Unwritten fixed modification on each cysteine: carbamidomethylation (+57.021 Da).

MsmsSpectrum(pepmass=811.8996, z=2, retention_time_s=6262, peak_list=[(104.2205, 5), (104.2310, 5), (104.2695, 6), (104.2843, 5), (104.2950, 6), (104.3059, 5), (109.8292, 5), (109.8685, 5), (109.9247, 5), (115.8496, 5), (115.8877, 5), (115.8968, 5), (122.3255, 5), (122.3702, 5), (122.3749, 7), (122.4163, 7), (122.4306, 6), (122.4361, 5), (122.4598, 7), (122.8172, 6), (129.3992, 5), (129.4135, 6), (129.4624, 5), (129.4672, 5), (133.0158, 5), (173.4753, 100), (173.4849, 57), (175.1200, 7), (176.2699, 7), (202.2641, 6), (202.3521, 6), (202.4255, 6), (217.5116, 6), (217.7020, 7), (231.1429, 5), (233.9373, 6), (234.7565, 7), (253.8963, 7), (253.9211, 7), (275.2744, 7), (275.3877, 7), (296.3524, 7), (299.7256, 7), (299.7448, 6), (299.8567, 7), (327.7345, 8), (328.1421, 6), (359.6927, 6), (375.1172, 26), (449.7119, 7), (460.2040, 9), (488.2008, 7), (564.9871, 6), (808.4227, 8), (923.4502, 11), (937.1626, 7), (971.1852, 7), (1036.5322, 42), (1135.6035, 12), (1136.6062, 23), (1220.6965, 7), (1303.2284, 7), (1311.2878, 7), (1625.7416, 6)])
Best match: SDGDIVLDLYDEIR
Match confidence: 90%
Mods: none | Calculated mass: 1621.7835 Da | Error: +0.7 ppm | Explained intensity: 20% | Bond coverage: 6 of 13 | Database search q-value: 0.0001 | Source protein: Formate dehydrogenase, alpha subunit, selenocysteine-containing (fdnG-2, Q728X0) | Protein's organism: Nitratidesulfovibrio vulgaris
Peak labels:
175.1200 → y1
375.1172 → b4
460.2040 → a5
488.2008 → b5
808.4227 → y6
923.4502 → y7
1036.5322 → y8
1135.6035 → y9

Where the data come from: In terms of species, the sample is from Nitratidesulfovibrio vulgaris str. Hildenborough. The sample: strain: Hildenborough DSM 644; material: whole cell pellet; treatment: no sulfamethoxazole; dose: 0 µM; medium: hydrogen, acetate, sulfate; time: day 31, late stationary phase; extract: tryptic digest of crude extract. Proteins were subjected to digestion with trypsin. The mass spectrometer used was Orbitrap Fusion, with HCD as the fragmentation method.